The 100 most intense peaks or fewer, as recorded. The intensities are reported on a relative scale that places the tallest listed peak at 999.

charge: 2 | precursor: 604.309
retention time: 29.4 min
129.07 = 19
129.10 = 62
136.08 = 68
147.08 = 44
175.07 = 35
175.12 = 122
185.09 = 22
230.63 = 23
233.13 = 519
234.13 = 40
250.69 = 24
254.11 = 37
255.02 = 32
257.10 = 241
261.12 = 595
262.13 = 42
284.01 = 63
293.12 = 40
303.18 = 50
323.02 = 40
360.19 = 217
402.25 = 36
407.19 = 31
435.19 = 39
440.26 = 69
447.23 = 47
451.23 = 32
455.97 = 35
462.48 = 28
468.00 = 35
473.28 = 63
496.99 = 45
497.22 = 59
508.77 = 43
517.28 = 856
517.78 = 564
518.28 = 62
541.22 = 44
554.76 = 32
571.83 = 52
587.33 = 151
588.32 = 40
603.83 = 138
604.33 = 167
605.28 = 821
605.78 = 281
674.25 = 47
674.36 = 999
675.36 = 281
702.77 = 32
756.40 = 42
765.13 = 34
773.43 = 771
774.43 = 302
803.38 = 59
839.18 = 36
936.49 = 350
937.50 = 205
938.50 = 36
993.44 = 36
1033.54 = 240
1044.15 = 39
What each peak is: y6 = 674.36 | y9^2 = 517.28 | y7 = 773.43 | internal PY = 261.12 | y9^2+i = 517.78 | internal PY-CO = 233.13 | y8 = 936.49 | y7+i = 774.43 | y6+i = 675.36 | y9 = 1033.54 | internal PYV = 360.19 | y8+i = 937.50 | y5 = 587.33 | y1 = 175.12 | immonium Y = 136.08 | y4 = 473.28 | y9^2+2i = 518.28 | y2 = 303.18 | internal SPYV = 447.23 | a2 = 147.08 | y9-NH3^2 = 508.77 | y7-NH3 = 756.40 | internal PY+i = 262.13 | internal PY-CO+i = 234.13 | b4 = 435.19 | b3-H2O = 254.11 | y3 = 402.25 | y8+2i = 938.50 | b2 = 175.07 | a4 = 407.19 | internal SP = 185.09
Peptide candidates:
* SSPYVSNAVQR [very high]
Chemical formula: C51H82N16O18
Calculated mass: 1206.5993 Da
Matched intensity: 72%
Cleavages seen: 9 of 10
From protein: Angiopoietin-2 (ANGPT2, O15123)
Neutral mass: 1206.603 Da
Order taken from the database: none

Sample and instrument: The sample analysed here came from Homo sapiens. Fragmentation = HCD.